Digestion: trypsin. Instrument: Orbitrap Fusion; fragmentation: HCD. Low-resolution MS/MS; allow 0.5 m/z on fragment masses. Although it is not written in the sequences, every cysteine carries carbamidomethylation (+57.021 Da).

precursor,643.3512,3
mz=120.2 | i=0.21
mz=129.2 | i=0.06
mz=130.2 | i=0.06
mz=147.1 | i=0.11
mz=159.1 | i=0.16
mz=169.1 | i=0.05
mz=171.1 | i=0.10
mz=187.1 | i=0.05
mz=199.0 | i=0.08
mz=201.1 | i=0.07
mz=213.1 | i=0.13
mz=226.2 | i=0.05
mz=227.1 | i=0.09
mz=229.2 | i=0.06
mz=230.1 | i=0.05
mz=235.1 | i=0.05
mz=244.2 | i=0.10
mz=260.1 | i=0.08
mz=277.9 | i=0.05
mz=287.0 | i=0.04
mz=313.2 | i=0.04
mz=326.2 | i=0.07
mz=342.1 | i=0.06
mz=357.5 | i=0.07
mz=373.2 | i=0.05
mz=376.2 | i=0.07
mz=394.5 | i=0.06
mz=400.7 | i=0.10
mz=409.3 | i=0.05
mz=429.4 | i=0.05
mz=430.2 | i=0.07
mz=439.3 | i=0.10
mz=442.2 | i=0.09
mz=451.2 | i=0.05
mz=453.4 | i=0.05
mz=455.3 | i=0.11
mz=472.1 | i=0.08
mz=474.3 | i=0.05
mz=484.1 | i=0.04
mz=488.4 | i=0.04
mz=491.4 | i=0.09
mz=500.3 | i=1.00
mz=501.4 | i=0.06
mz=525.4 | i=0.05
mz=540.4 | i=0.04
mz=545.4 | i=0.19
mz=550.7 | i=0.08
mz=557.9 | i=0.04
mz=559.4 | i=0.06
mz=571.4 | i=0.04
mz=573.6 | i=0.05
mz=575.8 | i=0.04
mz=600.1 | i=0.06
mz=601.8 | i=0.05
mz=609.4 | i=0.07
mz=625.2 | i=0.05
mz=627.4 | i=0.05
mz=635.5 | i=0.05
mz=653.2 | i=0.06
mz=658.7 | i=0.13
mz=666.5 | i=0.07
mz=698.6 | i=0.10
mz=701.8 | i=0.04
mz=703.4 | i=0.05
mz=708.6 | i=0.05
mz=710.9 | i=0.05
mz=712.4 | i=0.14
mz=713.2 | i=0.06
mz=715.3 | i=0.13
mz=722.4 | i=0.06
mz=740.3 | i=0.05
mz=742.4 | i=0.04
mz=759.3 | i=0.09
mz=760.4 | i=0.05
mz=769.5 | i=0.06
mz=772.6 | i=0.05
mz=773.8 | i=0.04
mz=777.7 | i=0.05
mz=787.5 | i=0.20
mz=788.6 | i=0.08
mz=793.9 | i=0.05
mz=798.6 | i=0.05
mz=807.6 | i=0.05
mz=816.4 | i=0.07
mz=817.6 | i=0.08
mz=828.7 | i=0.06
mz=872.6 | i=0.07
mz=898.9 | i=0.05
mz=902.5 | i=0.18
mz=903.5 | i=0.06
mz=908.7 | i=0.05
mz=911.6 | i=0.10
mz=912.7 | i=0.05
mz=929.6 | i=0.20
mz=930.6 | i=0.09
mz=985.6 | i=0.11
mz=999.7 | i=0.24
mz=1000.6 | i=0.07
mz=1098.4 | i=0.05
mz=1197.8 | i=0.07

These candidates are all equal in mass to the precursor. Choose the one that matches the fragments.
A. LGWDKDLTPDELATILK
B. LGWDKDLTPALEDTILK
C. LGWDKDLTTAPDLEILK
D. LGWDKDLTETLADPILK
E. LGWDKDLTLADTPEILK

A. Series b and y, matched ions: 23 for A, 17 for B, 16 for C, 16 for D and 15 for E.

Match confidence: almost certain, 99%
Peak identities: y9++ (500.3), y9+ (999.7), y7+ (787.5), b8+ (929.6), y5+ (545.4), y8+ (902.5), imm W (159.1), b6+ (715.3), y6+ (658.7), y1+ (147.1), b2+ (171.1), b8+ isotope (930.6), y9-H2O++ (491.4), b4+ (472.1), y2+ (260.1), y7+ isotope (788.6), y9+ isotope (1000.6), y8+ isotope (903.5), y3+ (373.2), y4+ (474.3)